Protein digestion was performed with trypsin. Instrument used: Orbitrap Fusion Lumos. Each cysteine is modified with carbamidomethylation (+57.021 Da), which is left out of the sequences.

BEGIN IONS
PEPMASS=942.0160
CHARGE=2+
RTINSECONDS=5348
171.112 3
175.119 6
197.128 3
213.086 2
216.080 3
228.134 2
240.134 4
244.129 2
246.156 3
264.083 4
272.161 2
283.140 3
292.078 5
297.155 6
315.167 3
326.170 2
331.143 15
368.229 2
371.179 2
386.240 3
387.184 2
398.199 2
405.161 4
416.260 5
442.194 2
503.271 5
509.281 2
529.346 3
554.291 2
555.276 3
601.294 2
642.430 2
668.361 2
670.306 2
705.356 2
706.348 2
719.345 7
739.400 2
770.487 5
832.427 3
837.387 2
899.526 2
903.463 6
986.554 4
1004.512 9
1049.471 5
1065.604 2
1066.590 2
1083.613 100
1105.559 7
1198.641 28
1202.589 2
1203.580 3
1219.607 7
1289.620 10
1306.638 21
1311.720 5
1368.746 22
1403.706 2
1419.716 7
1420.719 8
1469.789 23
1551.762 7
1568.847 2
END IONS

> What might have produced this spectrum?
{"LGGSVTGIDPSEQLIAVAR": "almost certain"}

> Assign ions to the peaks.
171.112 → b2+
175.119 → y1+
213.086 → internal DP
228.134 → b3+
244.129 → internal GSV
246.156 → y2+
272.161 → internal TGI
297.155 → b4-H2O+
315.167 → b4+
326.170 → internal IDP
387.184 → internal TGID
416.260 → y4+
442.194 → internal PSEQ
529.346 → y5+
554.291 → b7-H2O+
555.276 → internal PSEQL
642.430 → y6+
668.361 → internal PSEQLI
770.487 → y7+
899.526 → y8+
986.554 → y9+
1065.604 → y10-H2O+
1066.590 → y10-NH3+
1083.613 → y10+
1198.641 → y11+
1311.720 → y12+
1368.746 → y13+
1469.789 → y14+
1568.847 → y15+
Probably co-isolated: AVCMLSNTTAISEAWAR [z=2] - b3+ 331.143, y4+ 503.271, y6+ 719.345, y7+ 832.427, y8+ 903.463, y9+ 1004.512, b10+ 1049.471, y10+ 1105.559, y11+ 1219.607, y12+ 1306.638, y13+ 1419.716